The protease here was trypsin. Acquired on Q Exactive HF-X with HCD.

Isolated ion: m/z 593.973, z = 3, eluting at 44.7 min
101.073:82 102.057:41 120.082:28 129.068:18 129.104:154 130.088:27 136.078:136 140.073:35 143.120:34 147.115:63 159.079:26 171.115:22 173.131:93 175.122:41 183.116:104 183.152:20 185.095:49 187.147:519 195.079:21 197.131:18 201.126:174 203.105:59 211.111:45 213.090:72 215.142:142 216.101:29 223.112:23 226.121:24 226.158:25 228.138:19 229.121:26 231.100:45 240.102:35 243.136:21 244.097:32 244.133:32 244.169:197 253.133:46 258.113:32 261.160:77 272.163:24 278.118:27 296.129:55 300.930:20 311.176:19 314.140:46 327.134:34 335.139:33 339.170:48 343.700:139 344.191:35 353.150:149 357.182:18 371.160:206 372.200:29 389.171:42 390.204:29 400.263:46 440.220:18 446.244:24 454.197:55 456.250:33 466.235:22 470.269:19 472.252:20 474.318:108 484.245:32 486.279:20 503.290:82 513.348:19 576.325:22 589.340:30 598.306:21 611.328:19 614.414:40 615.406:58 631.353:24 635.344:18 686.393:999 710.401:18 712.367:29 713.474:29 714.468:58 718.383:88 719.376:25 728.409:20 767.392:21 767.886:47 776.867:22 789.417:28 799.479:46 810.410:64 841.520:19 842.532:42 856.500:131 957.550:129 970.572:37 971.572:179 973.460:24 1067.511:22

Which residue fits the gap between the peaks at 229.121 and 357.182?
A residue mass of 128.059, that of glutamine (Q), matches the observed gap of 128.061.

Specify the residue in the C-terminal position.
Lysine (K)

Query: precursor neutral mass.
The calculation (m/z − 1.00728) × 3 returns 1778.897 Da.

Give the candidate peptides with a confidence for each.
EVQDLKDYASQLENK 0.99

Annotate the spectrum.
Q immonium = 101.07 | a1 = 102.06 | y1-H2O = 129.10 | y1-NH3 = 130.09 | Y immonium = 136.08 | y1 = 147.12 | a2 = 201.13 | b2-H2O = 211.11 | b2 = 229.12 | y2-NH3 = 244.13 | y2 = 261.16 | b3-H2O = 339.17 | b3 = 357.18 | y3 = 390.20 | b4-H2O = 454.20 | y4 = 503.29 | y10++ = 598.31 | y5 = 631.35 | y12++ = 712.37 | y6 = 718.38 | y13-H2O++ = 767.39 | y13-NH3++ = 767.89 | y7 = 789.42 | b7-H2O = 810.41 | y9 = 1067.51
Probably co-isolated: TIEQVTIGVPK, 2+, precursor 592.86. Ions: b2 = 215.14 | y2 = 244.17 | y4 = 400.26 | y5 = 513.35 | y8 = 841.52 | y9 = 970.57